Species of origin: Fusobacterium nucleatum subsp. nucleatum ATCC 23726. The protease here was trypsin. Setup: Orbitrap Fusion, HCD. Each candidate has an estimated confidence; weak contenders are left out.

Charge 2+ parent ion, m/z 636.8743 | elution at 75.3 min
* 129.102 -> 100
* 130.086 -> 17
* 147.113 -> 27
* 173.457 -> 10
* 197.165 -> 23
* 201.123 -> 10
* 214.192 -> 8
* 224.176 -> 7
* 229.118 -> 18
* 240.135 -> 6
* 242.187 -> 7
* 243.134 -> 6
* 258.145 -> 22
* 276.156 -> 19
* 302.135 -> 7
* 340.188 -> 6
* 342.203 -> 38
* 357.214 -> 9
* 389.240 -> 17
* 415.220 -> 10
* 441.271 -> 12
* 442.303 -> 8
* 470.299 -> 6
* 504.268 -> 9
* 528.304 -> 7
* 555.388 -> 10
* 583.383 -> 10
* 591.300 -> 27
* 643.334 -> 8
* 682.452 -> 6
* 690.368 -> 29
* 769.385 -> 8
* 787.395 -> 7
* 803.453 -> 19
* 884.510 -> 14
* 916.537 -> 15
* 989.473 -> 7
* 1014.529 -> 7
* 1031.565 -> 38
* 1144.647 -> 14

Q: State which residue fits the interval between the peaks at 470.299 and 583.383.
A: The step is 113.084; leucine or isoleucine (L/I) has residue mass 113.084 and matches it.

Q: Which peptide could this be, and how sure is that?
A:
1) KIDLIVSDIEK (99%)

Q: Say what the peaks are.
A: 147.113 y1+; 276.156 y2+; 389.240 y3+; 504.268 y4+; 591.300 y5+; 690.368 y6+; 803.453 y7+; 916.537 y8+; 1031.565 y9+; 1144.647 y10+; 242.187 b2+; 357.214 b3+; 470.299 b4+; 583.383 b5+; 682.452 b6+; 884.510 b8+; 129.102 y1-H2O+; 130.086 y1-NH3+; 258.145 y2-H2O+; 1014.529 y9-NH3+; 224.176 b2-H2O+; 340.188 b3-NH3+; 214.192 a2+; 442.303 a4+; 555.388 a5+; 201.123 internal ID-CO; 229.118 internal ID; 243.134 internal IE; 302.135 internal VSD; 342.203 internal IDL; 415.220 internal IVSD; 441.271 internal DLIV

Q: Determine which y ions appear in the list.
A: y1, y2, y3, y4, y5, y6, y7, y8, y9 and y10.

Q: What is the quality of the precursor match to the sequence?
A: The error is +0.3 ppm relative to the theoretical m/z of 636.8741.

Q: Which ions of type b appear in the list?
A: b2, b3, b4, b5, b6 and b8.